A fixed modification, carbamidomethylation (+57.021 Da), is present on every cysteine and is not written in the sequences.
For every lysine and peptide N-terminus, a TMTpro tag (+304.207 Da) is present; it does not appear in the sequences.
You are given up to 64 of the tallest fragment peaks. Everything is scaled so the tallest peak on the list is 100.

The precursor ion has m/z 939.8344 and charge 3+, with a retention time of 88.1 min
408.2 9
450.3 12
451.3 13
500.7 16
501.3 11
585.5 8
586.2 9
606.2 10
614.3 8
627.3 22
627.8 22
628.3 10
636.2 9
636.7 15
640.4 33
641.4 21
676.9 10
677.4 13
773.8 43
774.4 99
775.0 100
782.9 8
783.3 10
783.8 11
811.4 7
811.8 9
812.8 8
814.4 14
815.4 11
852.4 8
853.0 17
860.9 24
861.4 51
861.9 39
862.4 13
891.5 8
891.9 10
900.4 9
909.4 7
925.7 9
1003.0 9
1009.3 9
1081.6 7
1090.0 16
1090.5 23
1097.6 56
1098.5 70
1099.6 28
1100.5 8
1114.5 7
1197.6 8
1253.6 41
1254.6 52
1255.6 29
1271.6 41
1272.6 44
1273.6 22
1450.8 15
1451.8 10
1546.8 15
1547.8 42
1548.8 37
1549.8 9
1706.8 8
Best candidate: DGEAHWLGTPPVGVPTSGDPLAALR 99%
Theoretical neutral mass: 2816.4782 Da
Error: +1.1 ppm
Intensity explained: 38%
Cleavages seen: 12 of 24
From protein: Anthranilate synthase component 1 (trpE, A0A291Q6D3)
Location: 73-97
Organism: Streptomyces formicae
Residues whose order the peaks leave open: D1-E3, W6-L7, P15-T16, S17-D19, P20-R25
Fragment assignments: 774.4 is y16^2+, 1097.6 is y11, 861.4 is b14^2+, 1253.6 is y13, 1271.6 is b9, 640.4 is y6, 627.3 is y13^2+, 853.0 is y18^2+, 1090.0 is b19^2+, 500.7 is b6^2+ or y10^2+, 1546.8 is y16, 636.7 is b9^2+, 814.4 is b5, 677.4 is b4, 450.3 is y9^2+, 676.9 is y14^2+, 606.2 is b3, 783.3 is b12^2+, 1003.0 is y20^2+, 900.4 is b15-H2O^2+ or y19-H2O^2+, 811.8 is b13^2+, 585.5 is b8^2+

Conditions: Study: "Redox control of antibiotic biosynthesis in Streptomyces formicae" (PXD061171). The sample material stems from Streptomyces formicae. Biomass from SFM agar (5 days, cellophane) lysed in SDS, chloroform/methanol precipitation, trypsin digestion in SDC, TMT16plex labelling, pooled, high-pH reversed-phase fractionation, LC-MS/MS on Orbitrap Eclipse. Experimental condition: material: whole-cell biomass; medium: SFM agar; time: 5 days growth. Protein cleavage by trypsin. Instrument: Orbitrap Eclipse, CID. The fragment scans are low resolution (about ±0.5 m/z).